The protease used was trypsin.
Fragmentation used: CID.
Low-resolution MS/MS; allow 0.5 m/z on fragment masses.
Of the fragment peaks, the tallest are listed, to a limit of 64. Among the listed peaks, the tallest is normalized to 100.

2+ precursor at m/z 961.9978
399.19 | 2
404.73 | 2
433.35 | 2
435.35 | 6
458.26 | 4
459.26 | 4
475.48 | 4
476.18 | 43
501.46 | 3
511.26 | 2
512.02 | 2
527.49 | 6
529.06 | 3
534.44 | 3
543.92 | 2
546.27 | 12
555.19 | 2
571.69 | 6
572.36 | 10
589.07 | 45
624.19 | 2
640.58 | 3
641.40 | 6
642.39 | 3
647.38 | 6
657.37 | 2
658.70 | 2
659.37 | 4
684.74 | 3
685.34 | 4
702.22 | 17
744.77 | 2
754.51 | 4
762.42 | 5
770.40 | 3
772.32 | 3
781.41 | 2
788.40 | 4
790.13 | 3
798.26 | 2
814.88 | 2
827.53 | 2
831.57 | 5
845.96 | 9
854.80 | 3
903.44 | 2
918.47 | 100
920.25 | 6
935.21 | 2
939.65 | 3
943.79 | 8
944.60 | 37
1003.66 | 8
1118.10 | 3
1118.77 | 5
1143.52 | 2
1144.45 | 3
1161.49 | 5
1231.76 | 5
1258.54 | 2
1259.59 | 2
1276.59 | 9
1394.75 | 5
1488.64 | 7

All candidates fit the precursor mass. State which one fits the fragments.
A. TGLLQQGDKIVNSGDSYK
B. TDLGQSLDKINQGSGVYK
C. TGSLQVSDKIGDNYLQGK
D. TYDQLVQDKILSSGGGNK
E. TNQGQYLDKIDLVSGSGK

Choice E (TNQGQYLDKIDLVSGSGK). Matched b and y fragment ions: 4 for A, 1 for B, 4 for C, 4 for D and 17 for E.

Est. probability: 99%
Fragment annotation:
435.35  y5
511.26  b5-18
529.06  b5
534.44  y6
572.36  b10-18(2+)
647.38  y7
762.42  y8
788.40  b7-17
903.44  b8-17
920.25  b8
1003.66  y10
1118.77  y11
1143.52  b10-18
1144.45  b10-17
1161.49  b10
1231.76  y12
1258.54  b11-18
1259.59  b11-17
1276.59  b11
1394.75  y13
1488.64  b13